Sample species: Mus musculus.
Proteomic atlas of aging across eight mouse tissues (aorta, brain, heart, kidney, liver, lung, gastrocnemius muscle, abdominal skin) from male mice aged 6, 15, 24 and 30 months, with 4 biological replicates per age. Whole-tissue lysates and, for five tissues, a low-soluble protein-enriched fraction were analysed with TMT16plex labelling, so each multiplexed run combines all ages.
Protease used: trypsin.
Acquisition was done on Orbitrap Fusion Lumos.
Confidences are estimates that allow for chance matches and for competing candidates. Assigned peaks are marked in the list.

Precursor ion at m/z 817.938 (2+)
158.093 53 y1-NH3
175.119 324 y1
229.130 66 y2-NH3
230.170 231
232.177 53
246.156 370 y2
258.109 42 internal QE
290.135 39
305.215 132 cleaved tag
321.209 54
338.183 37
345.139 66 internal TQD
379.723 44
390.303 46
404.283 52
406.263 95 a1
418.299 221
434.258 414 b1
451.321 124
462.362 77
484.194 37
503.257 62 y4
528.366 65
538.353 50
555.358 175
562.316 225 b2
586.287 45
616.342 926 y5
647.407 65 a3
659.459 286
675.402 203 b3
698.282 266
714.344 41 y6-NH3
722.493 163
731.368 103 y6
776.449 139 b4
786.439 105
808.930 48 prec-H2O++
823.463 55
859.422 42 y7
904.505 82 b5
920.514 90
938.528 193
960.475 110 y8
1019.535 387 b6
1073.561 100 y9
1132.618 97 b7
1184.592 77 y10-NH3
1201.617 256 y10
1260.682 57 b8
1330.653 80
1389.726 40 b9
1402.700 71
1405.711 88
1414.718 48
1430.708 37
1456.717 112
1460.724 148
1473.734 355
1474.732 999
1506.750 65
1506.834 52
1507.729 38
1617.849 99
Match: (+304.21)-EQLTQDLQEAR
Confidence: 99%
Modified residues: a TMTpro tag on the N-terminus
Elemental formula: C62[13C]7H116N18[15N]2O25
Calculated monoisotopic mass: 1633.8596 Da
Share of listed intensity explained: 50%
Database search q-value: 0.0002
Species: Mus musculus
Observed mass: 1633.861 Da
Order taken from the database: none